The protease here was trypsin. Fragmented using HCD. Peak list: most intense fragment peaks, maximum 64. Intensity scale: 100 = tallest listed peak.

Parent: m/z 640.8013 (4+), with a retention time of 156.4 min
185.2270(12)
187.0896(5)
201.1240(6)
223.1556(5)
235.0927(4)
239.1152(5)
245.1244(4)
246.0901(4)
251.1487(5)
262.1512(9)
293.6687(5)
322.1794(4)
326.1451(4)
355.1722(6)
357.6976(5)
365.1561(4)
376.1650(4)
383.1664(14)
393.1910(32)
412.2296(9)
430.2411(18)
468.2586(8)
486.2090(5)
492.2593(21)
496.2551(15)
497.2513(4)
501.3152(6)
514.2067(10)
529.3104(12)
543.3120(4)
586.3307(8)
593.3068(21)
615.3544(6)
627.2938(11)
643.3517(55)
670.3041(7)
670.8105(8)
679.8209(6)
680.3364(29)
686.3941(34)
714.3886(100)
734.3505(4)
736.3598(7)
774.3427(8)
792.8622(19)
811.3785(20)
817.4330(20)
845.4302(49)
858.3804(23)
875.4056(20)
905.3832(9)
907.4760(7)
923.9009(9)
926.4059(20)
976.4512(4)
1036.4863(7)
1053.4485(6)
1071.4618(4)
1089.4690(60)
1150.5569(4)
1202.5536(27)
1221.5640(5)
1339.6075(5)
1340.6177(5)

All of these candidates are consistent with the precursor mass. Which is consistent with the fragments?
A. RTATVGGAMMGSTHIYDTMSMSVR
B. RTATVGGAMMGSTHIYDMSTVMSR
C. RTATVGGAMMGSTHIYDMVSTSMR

Choice B, RTATVGGAMMGSTHIYDMSTVMSR. Matched b and y ions stand at 24 for A, 27 for B and 25 for C.

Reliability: secure
Peak labels: [(201.1240, "internal TV"), (223.1556, "internal HI-CO"), (239.1152, "internal TH"), (245.1244, "y2-NH3"), (251.1487, "internal HI"), (262.1512, "y2"), (293.6687, "b6²⁺"), (322.1794, "b7²⁺"), (326.1451, "internal STH"), (357.6976, "b8²⁺"), (376.1650, "y3-NH3"), (383.1664, "internal GSTH"), (393.1910, "y3"), (412.2296, "b4-H2O"), (430.2411, "b4"), (492.2593, "y4"), (501.3152, "a5"), (529.3104, "b5"), (586.3307, "b6"), (593.3068, "y5"), (615.3544, "a7"), (643.3517, "b7"), (670.3041, "y11²⁺"), (670.8105, "b14-H2O²⁺"), (679.8209, "b14²⁺"), (680.3364, "y6"), (686.3941, "a8"), (714.3886, "b8"), (736.3598, "b15²⁺"), (792.8622, "y14²⁺"), (811.3785, "y7"), (817.4330, "a9"), (845.4302, "b9"), (858.3804, "y15²⁺"), (875.4056, "b17²⁺"), (923.9009, "y16²⁺"), (926.4059, "y8"), (1071.4618, "y9-H2O"), (1089.4690, "y9"), (1202.5536, "y10"), (1221.5640, "b13"), (1339.6075, "y11"), (1340.6177, "b14-H2O")]